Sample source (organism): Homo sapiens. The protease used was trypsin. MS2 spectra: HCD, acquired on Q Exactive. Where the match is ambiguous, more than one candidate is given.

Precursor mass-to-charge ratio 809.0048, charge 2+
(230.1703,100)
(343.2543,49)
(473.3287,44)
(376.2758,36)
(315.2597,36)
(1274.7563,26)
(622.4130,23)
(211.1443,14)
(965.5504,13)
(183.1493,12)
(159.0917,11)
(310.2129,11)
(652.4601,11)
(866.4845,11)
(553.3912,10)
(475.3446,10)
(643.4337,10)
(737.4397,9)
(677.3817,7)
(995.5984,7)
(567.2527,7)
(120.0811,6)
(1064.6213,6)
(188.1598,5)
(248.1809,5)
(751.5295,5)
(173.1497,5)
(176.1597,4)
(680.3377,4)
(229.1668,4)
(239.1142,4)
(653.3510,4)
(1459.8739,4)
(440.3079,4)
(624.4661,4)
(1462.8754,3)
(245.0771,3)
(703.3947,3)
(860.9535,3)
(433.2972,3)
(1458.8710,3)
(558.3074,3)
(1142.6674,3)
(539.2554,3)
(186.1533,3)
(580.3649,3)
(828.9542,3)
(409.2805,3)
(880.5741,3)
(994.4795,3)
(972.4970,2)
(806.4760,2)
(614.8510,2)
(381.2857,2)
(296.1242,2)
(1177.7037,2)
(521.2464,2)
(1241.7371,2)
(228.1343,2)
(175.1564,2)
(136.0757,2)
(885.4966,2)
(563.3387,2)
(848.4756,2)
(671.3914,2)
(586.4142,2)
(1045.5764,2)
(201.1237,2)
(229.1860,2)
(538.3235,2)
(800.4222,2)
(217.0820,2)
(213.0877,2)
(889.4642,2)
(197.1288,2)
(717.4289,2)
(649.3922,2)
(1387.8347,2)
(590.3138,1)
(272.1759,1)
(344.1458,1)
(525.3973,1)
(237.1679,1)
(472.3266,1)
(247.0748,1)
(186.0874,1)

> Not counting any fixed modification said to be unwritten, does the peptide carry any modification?
Yes, namely a TMT 6/10/11-plex tag on the N-terminus and a TMT 6/10/11-plex tag on K10.

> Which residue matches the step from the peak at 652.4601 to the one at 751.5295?
The residue matching the gap of 99.0694 is valine (V), residue mass 99.0684.

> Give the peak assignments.
376.28 y(1)+ +K[TMT6plex], 475.34 y(2)+ +V, 622.41 y(3)+ +F, 737.44 y(4)+ +D, 866.48 y(5)+ +E, 965.55 y(6)+ +V, 1064.62 y(7)+ +V, 1177.70 y(8)+ +L, 1274.76 y(9)+ +P, 343.25 b(1)+ +[TMT6plex]-L, 440.31 b(2)+ +P, 553.39 b(3)+ +L, 652.46 b(4)+ +V, 751.53 b(5)+ +V, 880.57 b(6)+ +E, 995.60 b(7)+ +D, 1142.67 b(8)+ +F, 1241.74 b(9)+ +V, 848.48 y(5)-H2O+, 315.26 a(1)+, 525.40 a(3)+, 624.47 a(4)+, 183.15 int. PL-CO, 211.14 int. PL, 217.08 int. ED-CO, 245.08 int. ED, 310.21 int. PLV, 344.15 int. VED, 409.28 int. PLVV, 538.32 int. PLVVE, 653.35 int. PLVVED, 120.08 imm. F, 230.17 cleaved tag

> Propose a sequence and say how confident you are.
[TMT6plex]-LPLVVEDFVK[TMT6plex] (confidence 0.99)

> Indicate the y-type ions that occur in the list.
y1, y2, y3, y4, y5, y6, y7, y8 and y9.

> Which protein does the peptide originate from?
Glutamine amidotransferase-like class 1 domain-containing protein 1 (GATD1, Q8NB37), residues 165 to 174.